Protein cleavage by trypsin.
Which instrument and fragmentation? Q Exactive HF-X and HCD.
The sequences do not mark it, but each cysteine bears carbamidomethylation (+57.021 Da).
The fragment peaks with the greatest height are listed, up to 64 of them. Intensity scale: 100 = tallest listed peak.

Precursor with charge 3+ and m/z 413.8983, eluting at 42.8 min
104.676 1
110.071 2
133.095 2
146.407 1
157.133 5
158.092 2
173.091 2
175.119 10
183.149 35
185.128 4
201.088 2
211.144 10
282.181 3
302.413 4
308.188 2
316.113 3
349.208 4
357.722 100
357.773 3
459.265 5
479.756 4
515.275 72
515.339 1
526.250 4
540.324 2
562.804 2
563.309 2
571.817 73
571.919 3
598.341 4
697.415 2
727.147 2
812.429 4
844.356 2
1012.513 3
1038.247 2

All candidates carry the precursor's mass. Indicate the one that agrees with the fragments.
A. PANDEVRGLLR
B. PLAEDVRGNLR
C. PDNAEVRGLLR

The answer is PLAEDVRGNLR, option B. Count the b and y ions that match: 2 for A, 10 for B and 2 for C.

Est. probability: 99%
Labelled peaks:
ion	m/z
int. LA-CO	157.133
y1-NH3	158.092
int. AE-CO	173.091
y1	175.119
a2	183.149
int. LA	185.128
int. AE	201.088
b2	211.144
b3	282.181
y5(2+)	308.188
int. AED	316.113
y6-NH3(2+)	349.208
y6(2+)	357.722
y4	459.265
y8(2+)	479.756
y9(2+)	515.275
b5	526.250
y10-NH3(2+)	563.309
y10(2+)	571.817
y5-NH3	598.341
y6-NH3	697.415
y7-NH3	812.429
y9-NH3	1012.513